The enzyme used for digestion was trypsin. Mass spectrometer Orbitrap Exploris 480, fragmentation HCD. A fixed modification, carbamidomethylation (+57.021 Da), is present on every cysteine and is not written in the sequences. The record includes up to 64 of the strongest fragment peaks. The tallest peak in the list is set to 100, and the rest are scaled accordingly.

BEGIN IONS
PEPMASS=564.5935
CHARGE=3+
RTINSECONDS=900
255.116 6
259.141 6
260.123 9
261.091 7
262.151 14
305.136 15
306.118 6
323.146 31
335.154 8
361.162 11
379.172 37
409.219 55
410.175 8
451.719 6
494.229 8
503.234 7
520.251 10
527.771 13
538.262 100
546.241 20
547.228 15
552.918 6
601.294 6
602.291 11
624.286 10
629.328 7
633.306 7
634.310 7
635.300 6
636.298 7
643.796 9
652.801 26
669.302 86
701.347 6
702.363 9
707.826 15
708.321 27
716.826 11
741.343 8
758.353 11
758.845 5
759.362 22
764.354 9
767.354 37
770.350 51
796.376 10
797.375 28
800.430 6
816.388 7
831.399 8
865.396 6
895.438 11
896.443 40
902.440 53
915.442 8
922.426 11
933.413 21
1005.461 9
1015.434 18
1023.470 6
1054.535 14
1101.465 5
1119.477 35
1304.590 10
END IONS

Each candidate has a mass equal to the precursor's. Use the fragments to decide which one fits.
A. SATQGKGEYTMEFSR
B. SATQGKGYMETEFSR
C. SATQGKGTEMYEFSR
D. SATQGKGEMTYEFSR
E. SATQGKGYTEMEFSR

A
Matched ions (b and y): 17 for A, 10 for B, 10 for C, 12 for D and 13 for E.

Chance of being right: 0.99
Peak identities:
260.12  b3+
261.09  internal ME
262.15  y2+
335.15  y5++
409.22  y3+
503.23  b10-H2O++
520.25  y4-H2O+
538.26  y4+
624.29  y10++
643.80  y11-H2O++
652.80  y11++
669.30  y5+
707.83  y12-H2O++
708.32  y12-NH3++
716.83  y12++
758.35  y13-H2O++
758.85  y13-NH3++
759.36  b8+
767.35  y13++
770.35  y6+
922.43  b9+
933.41  y7+
1005.46  b10-H2O+
1023.47  b10+
1101.47  y9-H2O+
1119.48  y9+
1304.59  y11+